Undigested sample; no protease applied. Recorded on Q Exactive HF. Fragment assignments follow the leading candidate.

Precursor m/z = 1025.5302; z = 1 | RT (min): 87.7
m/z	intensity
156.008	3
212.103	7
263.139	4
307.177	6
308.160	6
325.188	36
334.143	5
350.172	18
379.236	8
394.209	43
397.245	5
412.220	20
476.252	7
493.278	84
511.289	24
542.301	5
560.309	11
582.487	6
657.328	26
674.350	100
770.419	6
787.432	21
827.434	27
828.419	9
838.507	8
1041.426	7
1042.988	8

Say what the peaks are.
212.103 is b2, 325.188 is b3, 412.220 is b4, 511.289 is b5, 674.350 is b6, 787.432 is b7, 394.209 is b4-H2O, 493.278 is b5-H2O, 657.328 is b6-NH3, 827.434 is b8-NH3, 263.139 is int. VY, 350.172 is int. SVY, 397.245 is int. PISV, 560.309 is int. PISVY

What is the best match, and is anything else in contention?
1. NPISVYIGY (confidence 99%)

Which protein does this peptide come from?
Membrane-spanning 4-domains subfamily A member 4A (MS4A4A, Q96JQ5), residues 95 to 103.

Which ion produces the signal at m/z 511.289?
The annotation at m/z 511.289 is b5, which stands for the first 5 residues (NPISV), charge 1+.